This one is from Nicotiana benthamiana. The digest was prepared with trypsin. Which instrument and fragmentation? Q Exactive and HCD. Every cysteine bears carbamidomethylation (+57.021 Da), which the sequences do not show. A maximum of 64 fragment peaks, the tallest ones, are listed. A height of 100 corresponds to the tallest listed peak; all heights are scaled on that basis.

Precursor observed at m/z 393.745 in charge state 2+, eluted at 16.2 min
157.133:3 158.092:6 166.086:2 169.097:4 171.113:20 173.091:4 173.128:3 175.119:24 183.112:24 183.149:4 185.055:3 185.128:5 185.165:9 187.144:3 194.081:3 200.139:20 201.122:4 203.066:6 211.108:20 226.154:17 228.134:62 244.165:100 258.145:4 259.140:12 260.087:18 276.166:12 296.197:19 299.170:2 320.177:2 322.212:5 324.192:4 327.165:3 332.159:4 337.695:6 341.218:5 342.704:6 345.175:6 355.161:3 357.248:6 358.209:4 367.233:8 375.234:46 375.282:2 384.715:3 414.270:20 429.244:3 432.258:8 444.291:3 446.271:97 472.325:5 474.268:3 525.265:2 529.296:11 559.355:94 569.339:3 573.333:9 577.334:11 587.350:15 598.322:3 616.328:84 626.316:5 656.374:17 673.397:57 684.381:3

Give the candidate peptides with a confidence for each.
LNIAVTR, 99%

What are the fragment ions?
internal IA-CO = 157.133 | y1-NH3 = 158.092 | internal VT-CO = 173.128 | y1 = 175.119 | internal VT-H2O = 183.112 | internal IA = 185.128 | a2 = 200.139 | internal VT = 201.122 | b2-NH3 = 211.108 | b2 = 228.134 | y2-NH3 = 259.140 | y2 = 276.166 | internal NIA = 299.170 | b3-NH3 = 324.192 | b3 = 341.218 | y3-NH3 = 358.209 | y3 = 375.234 | y4-NH3 = 429.244 | y4 = 446.271 | y5 = 559.355 | y6-NH3 = 656.374 | y6 = 673.397
Probable second peptide in the scan: GLSDGLPK [z=2] - b2 = 171.113 | y2 = 244.165 | b3 = 258.145 | y3 = 357.248 | y4 = 414.270 | y5 = 529.296 | y6 = 616.328